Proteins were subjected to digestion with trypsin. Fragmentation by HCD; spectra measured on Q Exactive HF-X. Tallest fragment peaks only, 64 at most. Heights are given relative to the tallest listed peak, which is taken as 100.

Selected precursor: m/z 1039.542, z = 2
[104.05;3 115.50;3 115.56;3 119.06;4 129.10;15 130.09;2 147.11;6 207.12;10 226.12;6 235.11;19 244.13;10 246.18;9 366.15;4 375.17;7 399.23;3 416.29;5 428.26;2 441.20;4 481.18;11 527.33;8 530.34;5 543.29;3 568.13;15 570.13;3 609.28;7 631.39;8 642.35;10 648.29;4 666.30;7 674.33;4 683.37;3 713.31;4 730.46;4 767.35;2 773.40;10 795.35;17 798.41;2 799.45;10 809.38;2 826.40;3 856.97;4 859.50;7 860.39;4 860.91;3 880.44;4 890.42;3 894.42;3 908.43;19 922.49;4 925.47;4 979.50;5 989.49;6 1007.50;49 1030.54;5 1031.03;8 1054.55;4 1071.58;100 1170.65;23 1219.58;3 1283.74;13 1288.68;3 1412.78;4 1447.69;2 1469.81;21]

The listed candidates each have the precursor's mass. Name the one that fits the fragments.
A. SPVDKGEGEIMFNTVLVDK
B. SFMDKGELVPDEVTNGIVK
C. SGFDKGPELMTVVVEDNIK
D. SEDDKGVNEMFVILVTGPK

Answer: B

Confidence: 0.99
Explained peaks: y10 = 1071.58; b9 = 1007.50; y11 = 1170.65; y14 = 1469.81; b2 = 235.11; b8 = 908.43; b7 = 795.35; y1-H2O = 129.10; y12 = 1283.74; b4 = 481.18; a2 = 207.12; y15 2+ = 799.45; int DK = 244.13; y2 = 246.18; y6 = 631.39; prec-NH3 2+ = 1031.03; y8 = 859.50; b5 = 609.28; int MDK = 375.17; b6 = 666.30; b9-H2O = 989.49; y1 = 147.11; y4 = 416.29; prec-H2O 2+ = 1030.54; y5 = 530.34; a9 = 979.50; y13 = 1412.78; y17 2+ = 922.49; y10-NH3 = 1054.55; y7 = 730.46; b3 = 366.15; y16 2+ = 856.97; a8 = 880.44; int VPDE = 441.20; b6-H2O = 648.29; int GELV = 399.23; immonium M = 104.05; b8-H2O = 890.42; b11 = 1219.58; int KGEL = 428.26; y1-NH3 = 130.09; a7 = 767.35; b13 = 1447.69